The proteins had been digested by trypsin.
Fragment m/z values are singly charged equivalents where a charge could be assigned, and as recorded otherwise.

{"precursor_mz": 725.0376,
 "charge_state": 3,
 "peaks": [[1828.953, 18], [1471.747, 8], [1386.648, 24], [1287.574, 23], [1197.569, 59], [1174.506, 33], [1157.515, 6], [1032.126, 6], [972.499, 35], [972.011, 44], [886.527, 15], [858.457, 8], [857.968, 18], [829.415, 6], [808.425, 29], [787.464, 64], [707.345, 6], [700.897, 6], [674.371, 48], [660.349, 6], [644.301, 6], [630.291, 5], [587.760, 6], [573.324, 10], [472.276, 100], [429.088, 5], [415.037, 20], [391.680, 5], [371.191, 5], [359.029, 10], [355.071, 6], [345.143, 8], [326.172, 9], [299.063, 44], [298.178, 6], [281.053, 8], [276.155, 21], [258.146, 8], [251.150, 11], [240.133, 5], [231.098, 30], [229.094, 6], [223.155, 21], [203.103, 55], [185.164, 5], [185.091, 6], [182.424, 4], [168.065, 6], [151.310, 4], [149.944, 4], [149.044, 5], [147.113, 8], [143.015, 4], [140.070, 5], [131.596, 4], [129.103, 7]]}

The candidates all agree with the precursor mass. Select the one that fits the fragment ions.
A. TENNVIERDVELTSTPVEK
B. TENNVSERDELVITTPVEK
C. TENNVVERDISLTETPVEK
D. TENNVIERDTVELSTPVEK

B
Looking at matched b and y ions, we get 11 for A, 18 for B, 11 for C and 11 for D.

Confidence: very strong
Peak identities:
147.11,y1
276.16,y2
472.28,y4
573.32,y5
674.37,y6
787.46,y7
886.53,y8
808.43,y14++
857.97,y15++
1828.95,y16
972.01,y17++
231.10,b2
345.14,b3
1174.51,b10
587.76,b10++
1287.57,b11
644.30,b11++
1386.65,b12
129.10,y1-H2O
258.15,y2-H2O
203.10,a2
229.09,int. NN
298.18,int. TPV
326.17,int. PVE